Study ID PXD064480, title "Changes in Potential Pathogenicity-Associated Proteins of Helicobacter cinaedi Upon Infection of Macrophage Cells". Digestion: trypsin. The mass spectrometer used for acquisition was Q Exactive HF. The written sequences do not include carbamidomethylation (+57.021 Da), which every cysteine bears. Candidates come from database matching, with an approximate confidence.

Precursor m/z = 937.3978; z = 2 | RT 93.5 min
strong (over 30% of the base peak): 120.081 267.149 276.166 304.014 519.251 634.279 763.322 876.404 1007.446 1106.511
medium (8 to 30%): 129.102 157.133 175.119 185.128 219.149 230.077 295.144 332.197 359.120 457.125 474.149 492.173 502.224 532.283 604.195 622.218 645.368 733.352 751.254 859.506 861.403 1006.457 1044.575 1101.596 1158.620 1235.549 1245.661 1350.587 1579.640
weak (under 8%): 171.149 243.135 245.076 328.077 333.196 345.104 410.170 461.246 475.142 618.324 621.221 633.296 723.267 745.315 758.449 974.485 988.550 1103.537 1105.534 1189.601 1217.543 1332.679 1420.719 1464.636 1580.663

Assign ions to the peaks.
175.119 [y1+ +R], 276.166 [y2+ +T], 519.251 [y4+ +NE], 634.279 [y5+ +N[+0.9840]], 763.322 [y6+ +E], 876.404 [y7+ +I], 1007.446 [y8+ +M], 1106.511 [y9+ +V], 1235.549 [y10+ +E], 1350.587 [y11+ +D], 1464.636 [y12+ +N], 1579.640 [y13+ +D], 295.144 [b2+ +FF], 410.170 [b3+ +D], 502.224 [y4-NH3+], 745.315 [y6-H2O+], 1217.543 [y10-H2O+], 622.218 [b5-NH3+], 751.254 [b6-NH3+], 267.149 [a2+], 230.077 [int DN], 243.135 [int IE], 245.076 [int DE], 345.104 [int DND], 359.120 [int NDE], 474.149 [int DNDE], 492.173 [int FDND], 120.081 [immonium F]

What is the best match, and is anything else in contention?
FFDNDEVMIEN[+0.9840]NETR - 99%

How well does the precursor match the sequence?
The calculated m/z comes out at 937.3991, for an error of -1.4 ppm.

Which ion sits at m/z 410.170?
At m/z 410.170: b3+, corresponding to the first 3 residues (FFD), charge 1+.